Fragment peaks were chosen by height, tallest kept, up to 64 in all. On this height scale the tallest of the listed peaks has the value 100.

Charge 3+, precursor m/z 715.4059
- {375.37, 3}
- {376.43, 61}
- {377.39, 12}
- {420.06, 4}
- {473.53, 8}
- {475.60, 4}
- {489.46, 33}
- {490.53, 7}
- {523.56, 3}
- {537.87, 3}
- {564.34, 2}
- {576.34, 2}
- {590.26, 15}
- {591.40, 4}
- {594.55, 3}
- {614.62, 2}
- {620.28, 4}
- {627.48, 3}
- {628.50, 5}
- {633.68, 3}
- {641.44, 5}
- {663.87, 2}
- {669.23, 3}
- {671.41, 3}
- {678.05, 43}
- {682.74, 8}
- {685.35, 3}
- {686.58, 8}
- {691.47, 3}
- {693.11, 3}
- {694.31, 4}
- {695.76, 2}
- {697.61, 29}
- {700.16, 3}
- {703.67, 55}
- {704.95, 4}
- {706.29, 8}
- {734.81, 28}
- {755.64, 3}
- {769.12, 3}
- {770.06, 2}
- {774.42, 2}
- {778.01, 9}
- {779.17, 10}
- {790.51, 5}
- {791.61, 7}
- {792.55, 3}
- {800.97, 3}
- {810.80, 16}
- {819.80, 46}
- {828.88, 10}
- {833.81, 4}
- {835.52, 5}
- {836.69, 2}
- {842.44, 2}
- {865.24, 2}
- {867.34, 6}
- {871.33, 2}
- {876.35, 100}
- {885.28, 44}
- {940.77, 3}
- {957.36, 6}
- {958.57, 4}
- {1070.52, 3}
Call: EVLTGNDEVIGQVLSTLK[TMT6plex] [fairly confident]
Chemical formula: C91[13C]4H163N22[15N]O32 | Calculated monoisotopic mass: 2143.1939 Da | Share of listed intensity explained: 61% | Backbone bonds with an ion: 7 of 17 | Protein: V-type proton ATPase subunit S1 (Atp6ap1, Q9R1Q9) | Residues: 188-205 | Taxon: Mus musculus | Order not shown by the fragments: E1-V9, G11-V13
Identified fragments: [(376.43, "y1"), (489.46, "y2"), (590.26, "y3"), (790.51, "y5"), (594.55, "y9++"), (957.36, "b9"), (1070.52, "b10"), (678.05, "b13++"), (734.81, "b14++"), (778.01, "b15++"), (828.88, "b16++"), (885.28, "b17++"), (819.80, "b16-H2O++"), (876.35, "b17-H2O++"), (377.39, "y1 iso1"), (490.53, "y2 iso1"), (591.40, "y3 iso1")]

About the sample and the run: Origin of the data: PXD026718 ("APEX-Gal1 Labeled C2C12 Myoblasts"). Biological source: Mus musculus. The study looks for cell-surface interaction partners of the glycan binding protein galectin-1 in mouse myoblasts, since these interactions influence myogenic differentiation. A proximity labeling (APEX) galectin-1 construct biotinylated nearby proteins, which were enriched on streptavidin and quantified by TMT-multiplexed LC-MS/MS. Conditions of this sample: strain: C2C12; material: myoblast cells; treatment: APEX-galectin-1 proximity labeling; extract: streptavidin enrichment of biotinylated proteins. Protease used: trypsin. Instrument and fragmentation method: Orbitrap Fusion, CID. MS2 resolution: low (0.5 m/z tolerance).